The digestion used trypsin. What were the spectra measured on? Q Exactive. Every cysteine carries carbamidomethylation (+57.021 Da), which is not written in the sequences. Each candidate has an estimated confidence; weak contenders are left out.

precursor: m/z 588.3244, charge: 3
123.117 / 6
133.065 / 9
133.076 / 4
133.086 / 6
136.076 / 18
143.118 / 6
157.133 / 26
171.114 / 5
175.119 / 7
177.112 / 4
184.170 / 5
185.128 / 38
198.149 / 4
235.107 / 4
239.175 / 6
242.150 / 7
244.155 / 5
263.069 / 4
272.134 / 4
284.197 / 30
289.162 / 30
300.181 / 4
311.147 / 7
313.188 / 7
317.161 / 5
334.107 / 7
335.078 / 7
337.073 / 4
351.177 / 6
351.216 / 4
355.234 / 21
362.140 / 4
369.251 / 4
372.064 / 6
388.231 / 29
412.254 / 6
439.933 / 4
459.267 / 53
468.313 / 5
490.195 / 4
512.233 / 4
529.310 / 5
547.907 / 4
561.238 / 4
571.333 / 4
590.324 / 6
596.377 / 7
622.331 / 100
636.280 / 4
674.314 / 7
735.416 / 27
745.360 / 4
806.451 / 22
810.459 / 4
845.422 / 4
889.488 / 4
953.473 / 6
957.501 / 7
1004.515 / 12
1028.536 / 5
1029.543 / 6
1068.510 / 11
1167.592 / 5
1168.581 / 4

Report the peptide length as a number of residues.
Its length is 18 residues.

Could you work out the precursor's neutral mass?
1761.951 Da, which is the difference m/z − 1.00728 multiplied by 3.

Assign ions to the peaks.
y1 +R = 175.12, y3 +GG = 289.16, y4 +V = 388.23, y5 +A = 459.27, y6 +Y = 622.33, y7 +L = 735.42, y8 +A = 806.45, y10 +DM(ox) = 1068.51, y11 +V = 1167.59, b2 +AL = 185.13, b3 +V = 284.20, b4 +A = 355.23, b5 +L = 468.31, b7 +GA = 596.38, b10 +VDM(ox) = 957.50, b11 +A = 1028.54, y3-NH3 = 272.13, y9-CH4SO = 889.49, y10-CH4SO = 1004.52, a2 = 157.13, int VA-CO = 143.12, int VA = 171.11, int YA = 235.11, int ALG = 242.15, int DM(ox) = 263.07, int ALGA = 313.19, int DM(ox)A = 334.11, int VDM(ox) = 362.14, imm Y = 136.08, b11 13C = 1029.54

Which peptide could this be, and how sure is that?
{"ALVALGAVDM(ox)ALYAVGGR": "99%"}

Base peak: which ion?
m/z 622.331 represents y6, namely the last 6 residues (YAVGGR), charge 1+.

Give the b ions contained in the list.
b2, b3, b4, b5, b7, b10 and b11.

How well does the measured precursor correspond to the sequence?
The error is +3.8 ppm relative to the theoretical m/z of 588.3222.